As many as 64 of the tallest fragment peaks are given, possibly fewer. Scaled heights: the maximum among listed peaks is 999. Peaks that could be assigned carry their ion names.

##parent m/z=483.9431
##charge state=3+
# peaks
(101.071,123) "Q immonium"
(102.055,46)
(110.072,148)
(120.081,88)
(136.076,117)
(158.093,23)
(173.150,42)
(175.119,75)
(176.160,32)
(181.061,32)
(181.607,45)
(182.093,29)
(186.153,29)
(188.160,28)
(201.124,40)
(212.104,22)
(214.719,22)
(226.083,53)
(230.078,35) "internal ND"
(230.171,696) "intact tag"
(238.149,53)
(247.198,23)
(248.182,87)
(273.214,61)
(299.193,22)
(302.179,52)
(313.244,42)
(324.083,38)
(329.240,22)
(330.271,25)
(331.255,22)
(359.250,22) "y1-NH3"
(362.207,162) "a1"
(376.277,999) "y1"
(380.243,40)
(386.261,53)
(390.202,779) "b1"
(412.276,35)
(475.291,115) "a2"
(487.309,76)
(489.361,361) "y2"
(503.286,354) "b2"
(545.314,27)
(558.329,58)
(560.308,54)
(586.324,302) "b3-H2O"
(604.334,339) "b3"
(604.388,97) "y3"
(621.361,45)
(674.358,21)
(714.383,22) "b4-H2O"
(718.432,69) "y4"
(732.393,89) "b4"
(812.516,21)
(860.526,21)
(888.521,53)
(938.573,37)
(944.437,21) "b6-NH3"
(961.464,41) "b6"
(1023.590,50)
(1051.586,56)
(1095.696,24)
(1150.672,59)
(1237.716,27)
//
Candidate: (tmt)-C(cam)LTQNDLK(tmt) 99%
Elemental formula: C56[13C]8H110N14[15N]2O19S | Theoretical neutral mass: 1448.8063 Da | Matched intensity: 69% | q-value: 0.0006 | Organism: Homo sapiens | Observed mass: 1448.807 Da | Residues whose order the peaks leave open: none

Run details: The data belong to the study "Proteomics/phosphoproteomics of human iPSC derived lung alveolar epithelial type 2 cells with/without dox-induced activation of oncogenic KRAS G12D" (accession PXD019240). This one is from Homo sapiens. Recorded for this sample: strain: iPSC line with NKX2-1 GFP and SFTPC tdTomato reporters; material: iPSC-derived alveolar epithelial type 2 cells; genotype: doxycycline-inducible KRAS G12D in AAVS1; extract: whole proteome; tmt mix: doxycycline vs vehicle. Protein digestion was performed with trypsin. Instrument for these spectra: Q Exactive HF-X. Peaks come from MaxQuant's processed lists, in which most multiply charged fragments are given as 1+.